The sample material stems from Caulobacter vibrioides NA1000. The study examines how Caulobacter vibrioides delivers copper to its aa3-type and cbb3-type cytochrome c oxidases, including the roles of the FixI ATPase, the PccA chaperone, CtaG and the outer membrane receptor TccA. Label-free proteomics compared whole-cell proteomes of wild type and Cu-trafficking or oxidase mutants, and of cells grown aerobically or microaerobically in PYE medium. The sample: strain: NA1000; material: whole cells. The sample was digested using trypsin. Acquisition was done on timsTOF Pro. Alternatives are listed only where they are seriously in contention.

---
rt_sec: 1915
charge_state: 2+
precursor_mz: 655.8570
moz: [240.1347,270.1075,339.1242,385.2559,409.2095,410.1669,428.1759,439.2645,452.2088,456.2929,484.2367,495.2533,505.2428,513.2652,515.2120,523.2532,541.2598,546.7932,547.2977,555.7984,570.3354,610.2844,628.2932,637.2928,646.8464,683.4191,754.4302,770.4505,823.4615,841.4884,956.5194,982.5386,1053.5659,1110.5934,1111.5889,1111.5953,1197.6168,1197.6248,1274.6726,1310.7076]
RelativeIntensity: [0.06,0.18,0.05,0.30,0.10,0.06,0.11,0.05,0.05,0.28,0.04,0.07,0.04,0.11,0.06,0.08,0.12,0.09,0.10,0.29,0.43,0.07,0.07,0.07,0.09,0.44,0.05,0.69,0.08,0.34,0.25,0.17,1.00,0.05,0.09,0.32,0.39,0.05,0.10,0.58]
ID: LSGPDASLNAPLR
Match probability: 0.99
Competing matches: none
Elemental formula: C56H95N17O19
Precursor error: +0.3 ppm
Explained intensity: 77%
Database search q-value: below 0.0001
Peak identities:
* 240.13 = b3-18
* 270.11 = internal-GPD
* 385.26 = y3
* 439.26 = y4-17
* 452.21 = b5-18
* 456.29 = y4
* 484.24 = internal-PDASL
* 513.27 = a6
* 523.25 = b6-18
* 541.26 = b6
* 546.79 = y11-18(2+)
* 547.30 = y11-18(2+) isotope
* 555.80 = y11(2+)
* 570.34 = y5
* 610.28 = b7-18
* 628.29 = b7
* 646.85 = precursor-18(2+)
* 683.42 = y6
* 770.45 = y7
* 841.49 = y8
* 956.52 = y9
* 1053.57 = y10
* 1110.59 = y11
* 1197.62 = y12
* 1310.71 = precursor